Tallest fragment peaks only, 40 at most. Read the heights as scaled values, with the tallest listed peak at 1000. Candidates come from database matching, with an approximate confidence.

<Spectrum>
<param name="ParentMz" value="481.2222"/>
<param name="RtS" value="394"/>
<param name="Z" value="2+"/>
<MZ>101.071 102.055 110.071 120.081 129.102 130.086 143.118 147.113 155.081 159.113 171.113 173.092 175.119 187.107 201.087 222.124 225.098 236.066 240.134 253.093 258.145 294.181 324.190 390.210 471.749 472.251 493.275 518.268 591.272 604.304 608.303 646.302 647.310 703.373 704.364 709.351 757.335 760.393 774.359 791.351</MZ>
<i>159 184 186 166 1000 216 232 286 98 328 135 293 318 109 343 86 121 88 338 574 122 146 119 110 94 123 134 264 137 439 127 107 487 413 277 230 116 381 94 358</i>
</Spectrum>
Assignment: DHTN[Deamidated]AQFK, 0.95
Modifications: deamidation on N4
Chemical formula: C41H60N12O15
Calculated monoisotopic mass: 960.4301 Da
Mass error: -0.3 ppm
Explained intensity: 37%
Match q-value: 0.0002
Protein match: NADH dehydrogenase [ubiquinone] iron-sulfur protein 3, mitochondrial (NDUFS3, O75489)
Location: 102-109
Precursor neutral mass: 960.430 Da
Interpreted peaks:
* 129.102 = y1-H2O
* 253.093 = b2
* 147.113 = y1
* 709.351 = y6
* 130.086 = y1-NH3
* 110.071 = Imm-H
* 120.081 = Imm-F
* 101.071 = Imm-Q
* 294.181 = y2
* 591.272 = y5-NH3
* 493.275 = y4
* 608.303 = y5
* 225.098 = a2

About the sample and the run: This sample is of Homo sapiens origin. Conditions of this sample: material: right atrium biopsy; clinical group: mitral valve regurgitation; fraction: 5. The digest was prepared with trypsin. Instrument = Q Exactive; fragmentation = HCD.